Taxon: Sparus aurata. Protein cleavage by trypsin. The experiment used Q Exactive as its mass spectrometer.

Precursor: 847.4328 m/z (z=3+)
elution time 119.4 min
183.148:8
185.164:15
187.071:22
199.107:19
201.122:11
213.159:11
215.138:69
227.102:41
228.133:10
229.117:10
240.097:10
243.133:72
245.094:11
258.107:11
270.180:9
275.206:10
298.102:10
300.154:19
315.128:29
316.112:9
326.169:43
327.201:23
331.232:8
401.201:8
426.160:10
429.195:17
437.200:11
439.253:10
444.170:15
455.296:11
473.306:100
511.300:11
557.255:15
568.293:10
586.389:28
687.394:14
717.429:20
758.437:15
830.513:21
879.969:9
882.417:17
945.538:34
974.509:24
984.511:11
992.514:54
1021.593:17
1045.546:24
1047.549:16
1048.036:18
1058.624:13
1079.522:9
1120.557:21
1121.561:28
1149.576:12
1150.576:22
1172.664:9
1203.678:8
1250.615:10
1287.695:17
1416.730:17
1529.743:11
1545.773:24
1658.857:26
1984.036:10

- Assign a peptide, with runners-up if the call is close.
  IEGEQPEVLEEDNLDLMLPTKK
Estimated confidence: 99%

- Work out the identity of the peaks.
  [(473.306, "y4"), (243.133, "b2"), (215.138, "a2"), (992.514, "y17++"), (326.169, "internal PEV"), (227.102, "internal PE"), (945.538, "y8"), (315.128, "internal GEQ"), (586.389, "y5"), (1658.857, "y14"), (1545.773, "y13"), (327.201, "internal PTK"), (187.071, "internal EG"), (830.513, "y7"), (717.429, "y6"), (199.107, "internal PT"), (300.154, "b3"), (1048.036, "y18-NH3++"), (1416.730, "y12"), (882.417, "b8"), (429.195, "b4"), (1287.695, "y11"), (444.170, "internal EGEQ"), (557.255, "b5"), (185.164, "internal VL-CO"), (1058.624, "y9"), (1149.576, "y20++"), (201.122, "internal EV-CO"), (258.107, "internal EQ"), (455.296, "y4-H2O"), (213.159, "internal VL"), (229.117, "internal EV"), (275.206, "y2"), (1984.036, "y17"), (439.253, "internal PEVL"), (568.293, "internal PEVLE"), (298.102, "internal EGE-H2O"), (228.133, "internal NL"), (240.097, "internal EQ-H2O"), (1172.664, "y10"), (316.112, "internal EGE"), (401.201, "a4")]

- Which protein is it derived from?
  Eukaryotic translation initiation factor 2 subunit 2 (EIF2S2, A0A671VTR2), residues 128 to 149.

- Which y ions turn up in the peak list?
  y2, y4, y5, y6, y7, y8, y9, y10, y11, y12, y13, y14, y17 and y20.

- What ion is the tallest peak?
  m/z 473.306 is y4: the last 4 residues (PTKK), charge 1+.

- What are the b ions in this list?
  b2, b3, b4, b5 and b8.